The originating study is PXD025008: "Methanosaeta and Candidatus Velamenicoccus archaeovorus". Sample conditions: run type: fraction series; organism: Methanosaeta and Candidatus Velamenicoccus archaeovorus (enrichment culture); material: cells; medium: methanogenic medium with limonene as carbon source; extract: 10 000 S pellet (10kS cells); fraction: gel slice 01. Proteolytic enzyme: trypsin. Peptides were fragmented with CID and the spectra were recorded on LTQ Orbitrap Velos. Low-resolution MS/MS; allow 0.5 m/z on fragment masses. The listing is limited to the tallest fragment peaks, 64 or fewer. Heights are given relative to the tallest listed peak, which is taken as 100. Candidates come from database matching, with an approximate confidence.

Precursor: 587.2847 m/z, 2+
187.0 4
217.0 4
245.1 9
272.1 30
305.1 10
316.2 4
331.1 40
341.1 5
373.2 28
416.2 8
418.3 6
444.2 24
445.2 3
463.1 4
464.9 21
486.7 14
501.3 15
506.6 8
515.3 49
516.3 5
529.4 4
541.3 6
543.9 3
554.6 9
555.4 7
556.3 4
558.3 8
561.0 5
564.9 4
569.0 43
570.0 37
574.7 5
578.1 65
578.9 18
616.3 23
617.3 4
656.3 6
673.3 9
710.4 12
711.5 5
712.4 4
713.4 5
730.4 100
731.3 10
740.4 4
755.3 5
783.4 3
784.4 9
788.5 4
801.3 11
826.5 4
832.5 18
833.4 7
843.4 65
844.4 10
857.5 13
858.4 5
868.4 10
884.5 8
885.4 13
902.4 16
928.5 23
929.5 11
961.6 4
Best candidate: SGWINDQTPR
Conf.: almost certain, 99%
Not ruled out: none
Modifications: none | Formula: C50H76N16O17 | Precursor mass error: -2.2 ppm | Intensity explained: 62% | Bond coverage: 8 of 9
Interpreted peaks:
187.0 4 unknown
217.0 4 unknown
245.1 9 unknown
272.1 30 y2
305.1 10 unknown
316.2 4 unknown
331.1 40 b3
341.1 5 unknown
373.2 28 y3
416.2 8 a4
418.3 6 unknown
444.2 24 b4
445.2 3 b4 isotope
463.1 4 unknown
464.9 21 unknown
486.7 14 unknown
501.3 15 y4
506.6 8 unknown
515.3 49 y8 2+
516.3 5 unknown
529.4 4 unknown
541.3 6 b5-NH3
543.9 3 y9 2+
554.6 9 unknown
555.4 7 unknown
556.3 4 unknown
558.3 8 b5
561.0 5 unknown
564.9 4 unknown
569.0 43 unknown
570.0 37 unknown
574.7 5 unknown
578.1 65 precursor-H2O 2+
578.9 18 unknown
616.3 23 y5
617.3 4 y5 isotope
656.3 6 b6-NH3
673.3 9 b6
710.4 12 unknown
711.5 5 unknown
712.4 4 unknown
713.4 5 y6-NH3
730.4 100 y6
731.3 10 y6 isotope
740.4 4 unknown
755.3 5 unknown
783.4 3 b7-H2O
784.4 9 b7-NH3
788.5 4 unknown
801.3 11 b7
826.5 4 y7-NH3
832.5 18 unknown
833.4 7 unknown
843.4 65 y7
844.4 10 y7 isotope
857.5 13 unknown
858.4 5 unknown
868.4 10 unknown
884.5 8 b8-H2O
885.4 13 b8-NH3
902.4 16 b8
928.5 23 unknown
929.5 11 unknown
961.6 4 unknown